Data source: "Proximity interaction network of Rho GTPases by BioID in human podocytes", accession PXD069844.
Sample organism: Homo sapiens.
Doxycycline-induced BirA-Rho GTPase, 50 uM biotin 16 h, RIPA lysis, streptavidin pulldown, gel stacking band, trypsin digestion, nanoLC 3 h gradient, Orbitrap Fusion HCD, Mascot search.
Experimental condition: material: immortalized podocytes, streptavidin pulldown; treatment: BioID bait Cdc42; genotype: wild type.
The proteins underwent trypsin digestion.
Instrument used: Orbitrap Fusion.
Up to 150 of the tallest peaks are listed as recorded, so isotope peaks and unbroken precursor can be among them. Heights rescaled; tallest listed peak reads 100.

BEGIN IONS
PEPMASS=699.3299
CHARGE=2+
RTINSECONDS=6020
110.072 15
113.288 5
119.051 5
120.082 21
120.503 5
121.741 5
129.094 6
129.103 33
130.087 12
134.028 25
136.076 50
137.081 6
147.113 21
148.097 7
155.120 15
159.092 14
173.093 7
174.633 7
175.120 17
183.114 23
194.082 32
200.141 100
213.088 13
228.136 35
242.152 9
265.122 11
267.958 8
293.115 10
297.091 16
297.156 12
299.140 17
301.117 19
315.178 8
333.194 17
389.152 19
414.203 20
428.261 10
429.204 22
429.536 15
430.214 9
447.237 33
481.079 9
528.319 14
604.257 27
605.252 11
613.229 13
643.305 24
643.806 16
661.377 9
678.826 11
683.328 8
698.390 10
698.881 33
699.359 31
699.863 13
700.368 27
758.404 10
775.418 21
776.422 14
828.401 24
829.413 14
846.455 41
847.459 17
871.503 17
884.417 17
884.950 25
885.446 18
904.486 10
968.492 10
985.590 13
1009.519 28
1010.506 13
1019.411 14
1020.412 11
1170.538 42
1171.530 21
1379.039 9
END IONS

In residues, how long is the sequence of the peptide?
Length: 11 residues.

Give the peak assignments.
147.113 = y1; 333.194 = y2; 447.237 = y3; 661.377 = y5; 775.418 = y6; 846.455 = y7; 1009.519 = y8; 1170.538 = y9; 228.136 = b2; 389.152 = b3; 129.103 = y1-H2O; 130.087 = y1-NH3; 430.214 = y3-NH3; 605.252 = b5-H2O; 200.141 = a2; 136.076 = imm(Y); 159.092 = imm(W); 137.081 = imm(Y) M+1; 776.422 = y6 M+1; 847.459 = y7 M+1

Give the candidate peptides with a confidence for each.
1) NLC[Carboxymethyl]YANTINWK, probability 99%

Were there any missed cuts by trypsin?
The peptide contains none.

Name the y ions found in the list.
y1, y2, y3, y5, y6, y7, y8 and y9.

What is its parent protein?
Epidermal growth factor receptor (EGFR, P00533), residues 468 to 478.